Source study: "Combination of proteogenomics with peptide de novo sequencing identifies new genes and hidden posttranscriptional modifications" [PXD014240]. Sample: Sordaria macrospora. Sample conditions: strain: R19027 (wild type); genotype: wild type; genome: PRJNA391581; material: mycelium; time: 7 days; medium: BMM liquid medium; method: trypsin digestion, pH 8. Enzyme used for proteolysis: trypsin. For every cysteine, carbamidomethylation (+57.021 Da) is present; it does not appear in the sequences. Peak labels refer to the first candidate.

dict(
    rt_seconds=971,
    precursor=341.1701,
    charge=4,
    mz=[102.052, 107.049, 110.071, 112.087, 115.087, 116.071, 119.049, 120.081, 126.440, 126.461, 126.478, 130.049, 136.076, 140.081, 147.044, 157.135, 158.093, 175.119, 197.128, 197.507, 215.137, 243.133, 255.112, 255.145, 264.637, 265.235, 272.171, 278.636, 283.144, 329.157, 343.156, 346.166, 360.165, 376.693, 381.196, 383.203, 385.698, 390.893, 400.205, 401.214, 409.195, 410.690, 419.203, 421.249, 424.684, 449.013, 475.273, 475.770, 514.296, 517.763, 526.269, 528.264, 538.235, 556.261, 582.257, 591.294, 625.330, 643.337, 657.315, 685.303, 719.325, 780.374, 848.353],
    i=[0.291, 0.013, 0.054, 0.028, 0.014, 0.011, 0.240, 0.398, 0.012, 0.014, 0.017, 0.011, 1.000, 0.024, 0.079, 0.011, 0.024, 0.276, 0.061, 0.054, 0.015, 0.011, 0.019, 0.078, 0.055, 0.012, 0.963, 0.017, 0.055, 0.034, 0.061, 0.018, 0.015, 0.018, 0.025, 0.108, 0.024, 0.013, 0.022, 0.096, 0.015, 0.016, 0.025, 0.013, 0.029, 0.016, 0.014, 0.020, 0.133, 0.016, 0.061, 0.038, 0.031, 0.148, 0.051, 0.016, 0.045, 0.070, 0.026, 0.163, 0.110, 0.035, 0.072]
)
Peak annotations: y1 175.119, y2 272.171, y3 401.214, y4 514.296, y5 643.337, y8 2+ 526.269, y9 3+ 400.205, b4 582.257, b5 719.325, b5 2+ 360.165, b6 848.353, b6 2+ 424.684, y1-NH3 158.093, y2-NH3 255.145, y3-H2O 383.203, y5-H2O 625.330, y9-NH3 2+ 591.294, a2 283.144, internal EI-CO 215.137, internal EI 243.133, internal DRH 409.195, internal FDR 419.203, internal DRHE 538.235, internal FDRH 556.261, imm(H) 110.071, imm(R-NH3) 112.087, imm(F) 120.081, imm(Y) 136.076
Top candidate: YFDRHEIEPR
Confidence: 0.99
Molecular formula: C61H88N18O18; Bond coverage: 8 of 9; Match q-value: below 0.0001; Source protein: beta-glucosidase (SMACR_03290, A0A8S9A298); Protein positions: 676-685; Species: Sordaria macrospora; Observed mass: 1360.651 Da